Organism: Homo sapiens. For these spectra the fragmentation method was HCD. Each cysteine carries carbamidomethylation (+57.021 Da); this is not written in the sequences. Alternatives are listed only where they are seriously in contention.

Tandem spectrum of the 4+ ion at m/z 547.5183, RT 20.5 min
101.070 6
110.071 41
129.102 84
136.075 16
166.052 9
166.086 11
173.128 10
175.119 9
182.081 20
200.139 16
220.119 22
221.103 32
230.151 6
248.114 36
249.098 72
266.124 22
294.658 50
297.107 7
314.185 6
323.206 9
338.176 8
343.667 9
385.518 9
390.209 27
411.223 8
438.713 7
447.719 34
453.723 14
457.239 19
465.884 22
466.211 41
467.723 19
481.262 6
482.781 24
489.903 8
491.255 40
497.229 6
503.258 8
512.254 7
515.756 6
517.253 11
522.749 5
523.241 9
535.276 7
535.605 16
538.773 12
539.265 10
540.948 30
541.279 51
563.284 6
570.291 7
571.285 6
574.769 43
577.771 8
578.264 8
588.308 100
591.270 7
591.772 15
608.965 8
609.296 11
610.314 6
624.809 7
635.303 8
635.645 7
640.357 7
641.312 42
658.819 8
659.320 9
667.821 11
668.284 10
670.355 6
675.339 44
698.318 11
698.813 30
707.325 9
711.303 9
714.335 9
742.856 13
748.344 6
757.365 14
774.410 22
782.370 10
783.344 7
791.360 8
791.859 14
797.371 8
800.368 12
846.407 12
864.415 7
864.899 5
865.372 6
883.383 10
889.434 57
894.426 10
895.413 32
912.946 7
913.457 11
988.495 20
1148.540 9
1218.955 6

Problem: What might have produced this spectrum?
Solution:
#1 QHPPKDSSGQHVDVSPTSQR (0.99)

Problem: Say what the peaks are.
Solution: 101.070 a1; 110.071 Imm-H; 175.119 y1; 248.114 b2-H2O; 249.098 b2-NH3; 266.124 b2; 294.658 y5^2; 323.206 int. PPK; 338.176 y6^2; 343.667 b6-NH3^2; 390.209 y3; 467.723 b9^2; 491.255 y4; 522.749 b10-H2O^2; 523.241 b10-NH3^2; 563.284 y10^2; 571.285 y5-NH3; 588.308 y5; 591.270 b11-H2O^2; 591.772 b11-NH3^2; 608.965 y17^3; 609.296 y17^3+i; 641.312 y18^3; 675.339 y6; 698.318 b13-H2O^2; 698.813 b13-NH3^2; 707.325 b13^2; 742.856 y14^2; 748.344 b14-NH3^2; 774.410 y7; 791.859 b15-NH3^2; 864.415 y16^2; 889.434 y8; 912.946 y17^2; 988.495 y9

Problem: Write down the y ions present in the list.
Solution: y1, y3, y4, y5, y6, y7, y8, y9, y10, y14, y16, y17 and y18.

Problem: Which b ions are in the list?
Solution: b2, b9 and b13.

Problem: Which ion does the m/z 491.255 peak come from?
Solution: At m/z 491.255: y4, corresponding to the last 4 residues (TSQR), charge 1+.